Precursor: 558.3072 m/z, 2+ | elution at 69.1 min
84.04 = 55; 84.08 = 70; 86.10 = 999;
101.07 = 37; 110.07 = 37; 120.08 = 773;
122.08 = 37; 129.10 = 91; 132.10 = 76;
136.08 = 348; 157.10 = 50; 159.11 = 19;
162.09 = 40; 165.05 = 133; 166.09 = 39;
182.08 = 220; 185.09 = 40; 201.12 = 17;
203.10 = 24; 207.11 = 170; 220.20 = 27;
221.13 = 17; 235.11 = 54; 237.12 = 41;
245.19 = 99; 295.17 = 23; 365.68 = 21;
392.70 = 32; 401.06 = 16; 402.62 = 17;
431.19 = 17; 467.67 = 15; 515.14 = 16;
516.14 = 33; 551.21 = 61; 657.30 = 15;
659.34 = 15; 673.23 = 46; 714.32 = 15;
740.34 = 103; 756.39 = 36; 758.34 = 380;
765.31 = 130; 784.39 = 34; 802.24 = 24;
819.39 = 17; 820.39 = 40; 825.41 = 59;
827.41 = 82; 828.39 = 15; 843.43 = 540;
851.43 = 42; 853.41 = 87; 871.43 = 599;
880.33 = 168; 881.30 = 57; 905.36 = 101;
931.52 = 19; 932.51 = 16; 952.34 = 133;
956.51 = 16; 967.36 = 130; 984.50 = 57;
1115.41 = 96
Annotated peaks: 132.10 -> y1; 245.19 -> y2; 931.52 -> y8; 185.09 -> b2; 758.34 -> b7; 871.43 -> b8; 853.41 -> b8-18; 157.10 -> a2; 843.43 -> a8; 86.10 -> immonium L/I
Sequence: SPDSRNTLIL [95%]
PTMs: none
Formula: C47H82N14O17
Monoisotopic mass: 1114.5982 Da
Precursor error: +1.4 ppm
Backbone bonds with an ion: 4 of 9
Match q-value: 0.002

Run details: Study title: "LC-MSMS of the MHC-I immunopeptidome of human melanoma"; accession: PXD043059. Taxonomy: Homo sapiens. Experimental condition: extract: MHC class I immunoprecipitated peptides. The peptides were measured without protease digestion. Instrument for these spectra: orbitrap.